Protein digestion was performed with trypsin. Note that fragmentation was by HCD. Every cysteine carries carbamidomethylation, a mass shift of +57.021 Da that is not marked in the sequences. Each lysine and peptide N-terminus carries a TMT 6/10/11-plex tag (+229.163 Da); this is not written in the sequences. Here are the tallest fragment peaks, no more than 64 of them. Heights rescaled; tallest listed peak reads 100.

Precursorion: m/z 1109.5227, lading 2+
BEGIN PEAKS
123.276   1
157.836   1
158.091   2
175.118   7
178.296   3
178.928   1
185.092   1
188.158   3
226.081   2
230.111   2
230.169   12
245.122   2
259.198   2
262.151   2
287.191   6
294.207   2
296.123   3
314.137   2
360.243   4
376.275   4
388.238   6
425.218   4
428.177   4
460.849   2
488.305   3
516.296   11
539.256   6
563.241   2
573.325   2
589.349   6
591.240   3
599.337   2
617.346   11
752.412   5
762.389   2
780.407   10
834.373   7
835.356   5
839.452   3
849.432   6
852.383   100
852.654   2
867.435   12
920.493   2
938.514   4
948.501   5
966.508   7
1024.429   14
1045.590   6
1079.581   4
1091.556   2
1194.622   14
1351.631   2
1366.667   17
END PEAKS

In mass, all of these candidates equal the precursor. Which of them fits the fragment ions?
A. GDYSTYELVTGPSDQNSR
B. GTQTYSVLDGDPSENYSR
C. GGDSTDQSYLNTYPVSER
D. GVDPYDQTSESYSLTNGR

B fits best. Matched b and y ions by option: 3 for A, 16 for B, 2 for C and 2 for D.

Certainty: secure
Fragment matches: 175.12 [y(1)], 262.15 [y(2)], 425.22 [y(3)], 539.26 [y(4)], 852.38 [y(7)], 1024.43 [y(9)], 287.19 [b(1)], 388.24 [b(2)], 516.30 [b(3)], 617.35 [b(4)], 780.41 [b(5)], 867.44 [b(6)], 966.51 [b(7)], 1079.58 [b(8)], 1194.62 [b(9)], 1366.67 [b(11)], 158.09 [y(1)-NH3], 245.12 [y(2)-NH3], 834.37 [y(7)-H2O], 835.36 [y(7)-NH3], 599.34 [b(4)-H2O], 762.39 [b(5)-H2O], 849.43 [b(6)-H2O], 948.50 [b(7)-H2O], 259.20 [a(1)], 360.24 [a(2)], 488.31 [a(3)], 589.35 [a(4)], 752.41 [a(5)], 938.51 [a(7)], 185.09 [int PS], 230.11 [int TQ], 296.12 [int PSE-H2O], 314.14 [int PSE], 428.18 [int PSEN], 591.24 [int PSENY], 230.17 [intact tag]